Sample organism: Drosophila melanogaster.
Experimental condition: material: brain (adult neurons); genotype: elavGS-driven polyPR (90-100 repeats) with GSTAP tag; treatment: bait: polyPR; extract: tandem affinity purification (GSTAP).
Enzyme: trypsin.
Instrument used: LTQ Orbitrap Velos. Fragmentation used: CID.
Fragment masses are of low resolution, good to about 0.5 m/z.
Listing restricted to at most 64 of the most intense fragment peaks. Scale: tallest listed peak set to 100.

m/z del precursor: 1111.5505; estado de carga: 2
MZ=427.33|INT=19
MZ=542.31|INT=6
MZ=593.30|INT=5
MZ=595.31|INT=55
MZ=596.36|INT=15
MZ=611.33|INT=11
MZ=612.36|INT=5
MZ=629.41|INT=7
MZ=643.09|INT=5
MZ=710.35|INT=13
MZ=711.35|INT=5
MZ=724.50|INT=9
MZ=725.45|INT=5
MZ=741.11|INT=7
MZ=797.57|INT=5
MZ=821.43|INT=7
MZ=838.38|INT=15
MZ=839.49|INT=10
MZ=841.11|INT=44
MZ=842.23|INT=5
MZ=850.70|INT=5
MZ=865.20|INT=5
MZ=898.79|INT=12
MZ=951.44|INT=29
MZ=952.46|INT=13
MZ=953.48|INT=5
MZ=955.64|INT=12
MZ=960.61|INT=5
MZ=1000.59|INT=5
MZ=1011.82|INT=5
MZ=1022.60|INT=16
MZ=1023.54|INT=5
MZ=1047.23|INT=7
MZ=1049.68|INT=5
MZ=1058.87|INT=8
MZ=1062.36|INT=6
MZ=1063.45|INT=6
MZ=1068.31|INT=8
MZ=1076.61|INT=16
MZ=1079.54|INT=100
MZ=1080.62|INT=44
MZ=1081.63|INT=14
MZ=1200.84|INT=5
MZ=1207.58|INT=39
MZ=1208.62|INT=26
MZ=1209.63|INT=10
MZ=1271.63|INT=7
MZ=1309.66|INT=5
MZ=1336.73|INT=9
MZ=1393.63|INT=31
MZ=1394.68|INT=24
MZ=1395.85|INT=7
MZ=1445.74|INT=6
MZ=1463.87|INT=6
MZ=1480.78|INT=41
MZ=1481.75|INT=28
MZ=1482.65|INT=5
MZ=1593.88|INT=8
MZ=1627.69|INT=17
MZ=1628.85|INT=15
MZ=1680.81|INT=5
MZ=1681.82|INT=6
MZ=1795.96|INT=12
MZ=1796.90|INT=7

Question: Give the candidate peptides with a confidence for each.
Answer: (fo)-TALLDSLSGEKGALQDYQER
Match confidence: probable, 85%

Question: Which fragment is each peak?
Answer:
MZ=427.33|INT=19 b4
MZ=542.31|INT=6 b5
MZ=593.30|INT=5 unknown
MZ=595.31|INT=55 y4
MZ=596.36|INT=15 y4 isotope
MZ=611.33|INT=11 b6-H2O
MZ=612.36|INT=5 unknown
MZ=629.41|INT=7 b6
MZ=643.09|INT=5 unknown
MZ=710.35|INT=13 y5
MZ=711.35|INT=5 y5 isotope
MZ=724.50|INT=9 b7-H2O
MZ=725.45|INT=5 b7-H2O isotope
MZ=741.11|INT=7 y13^2
MZ=797.57|INT=5 y14^2
MZ=821.43|INT=7 y6-NH3
MZ=838.38|INT=15 y6
MZ=839.49|INT=10 y6 isotope
MZ=841.11|INT=44 y15^2
MZ=842.23|INT=5 unknown
MZ=850.70|INT=5 unknown
MZ=865.20|INT=5 unknown
MZ=898.79|INT=12 y16^2
MZ=951.44|INT=29 y7
MZ=952.46|INT=13 y7 isotope
MZ=953.48|INT=5 unknown
MZ=955.64|INT=12 unknown
MZ=960.61|INT=5 unknown
MZ=1000.59|INT=5 unknown
MZ=1011.82|INT=5 unknown
MZ=1022.60|INT=16 y8
MZ=1023.54|INT=5 y8 isotope
MZ=1047.23|INT=7 y19^2
MZ=1049.68|INT=5 unknown
MZ=1058.87|INT=8 unknown
MZ=1062.36|INT=6 unknown
MZ=1063.45|INT=6 unknown
MZ=1068.31|INT=8 unknown
MZ=1076.61|INT=16 unknown
MZ=1079.54|INT=100 y9
MZ=1080.62|INT=44 y9 isotope
MZ=1081.63|INT=14 unknown
MZ=1200.84|INT=5 unknown
MZ=1207.58|INT=39 y10
MZ=1208.62|INT=26 y10 isotope
MZ=1209.63|INT=10 unknown
MZ=1271.63|INT=7 b13
MZ=1309.66|INT=5 unknown
MZ=1336.73|INT=9 y11
MZ=1393.63|INT=31 y12
MZ=1394.68|INT=24 y12 isotope
MZ=1395.85|INT=7 unknown
MZ=1445.74|INT=6 unknown
MZ=1463.87|INT=6 unknown
MZ=1480.78|INT=41 y13
MZ=1481.75|INT=28 y13 isotope
MZ=1482.65|INT=5 unknown
MZ=1593.88|INT=8 y14
MZ=1627.69|INT=17 unknown
MZ=1628.85|INT=15 unknown
MZ=1680.81|INT=5 y15
MZ=1681.82|INT=6 y15 isotope
MZ=1795.96|INT=12 y16
MZ=1796.90|INT=7 y16 isotope

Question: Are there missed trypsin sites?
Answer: Missed after K11; count 1.

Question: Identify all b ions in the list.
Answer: b4, b5, b6 and b13.

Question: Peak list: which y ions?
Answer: y4, y5, y6, y7, y8, y9, y10, y11, y12, y13, y14, y15, y16 and y19.